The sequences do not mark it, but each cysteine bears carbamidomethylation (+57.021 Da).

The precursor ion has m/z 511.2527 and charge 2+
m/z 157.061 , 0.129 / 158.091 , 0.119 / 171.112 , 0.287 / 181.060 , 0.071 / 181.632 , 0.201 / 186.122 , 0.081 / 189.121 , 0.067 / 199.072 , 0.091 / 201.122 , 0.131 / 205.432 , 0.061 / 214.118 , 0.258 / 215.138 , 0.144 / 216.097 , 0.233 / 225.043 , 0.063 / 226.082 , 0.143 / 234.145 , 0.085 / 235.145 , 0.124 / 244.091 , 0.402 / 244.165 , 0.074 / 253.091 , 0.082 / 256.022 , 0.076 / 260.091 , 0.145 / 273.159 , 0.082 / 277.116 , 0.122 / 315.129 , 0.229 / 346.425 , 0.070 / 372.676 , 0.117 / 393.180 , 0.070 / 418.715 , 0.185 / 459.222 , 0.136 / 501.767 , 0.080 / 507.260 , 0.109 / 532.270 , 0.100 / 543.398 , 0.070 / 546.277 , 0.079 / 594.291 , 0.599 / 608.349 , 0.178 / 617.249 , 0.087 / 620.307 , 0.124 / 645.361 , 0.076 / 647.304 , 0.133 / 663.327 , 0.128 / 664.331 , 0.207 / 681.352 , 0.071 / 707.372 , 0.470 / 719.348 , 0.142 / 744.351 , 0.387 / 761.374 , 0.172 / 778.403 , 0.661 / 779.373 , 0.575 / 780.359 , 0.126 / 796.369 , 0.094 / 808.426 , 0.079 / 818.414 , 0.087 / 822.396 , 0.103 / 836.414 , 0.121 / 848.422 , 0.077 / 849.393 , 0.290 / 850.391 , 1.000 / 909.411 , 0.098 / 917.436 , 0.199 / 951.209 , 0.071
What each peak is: [(234.145, "y_2 +SK"), (507.260, "y_4 +CL"), (594.291, "y_5 +S"), (707.372, "y_6 +I"), (778.403, "y_7 +A"), (244.091, "b_2 +NE"), (315.129, "b_3 +A"), (761.374, "y_7-NH3"), (226.082, "b_2-H2O"), (216.097, "a_2")]
Putative peptide: NEAISCLSK
Estimated confidence: 0.99
Mods: only the fixed ones
Error: -0.1 ppm
Intensity explained: 29%
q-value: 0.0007
Species: Saccharomyces cerevisiae

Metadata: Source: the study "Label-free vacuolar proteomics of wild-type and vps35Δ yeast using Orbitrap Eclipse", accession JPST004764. The biological material was derived from Saccharomyces cerevisiae. The digesting enzyme was trypsin. Instrument used: Orbitrap Eclipse. Fragmentation used: HCD.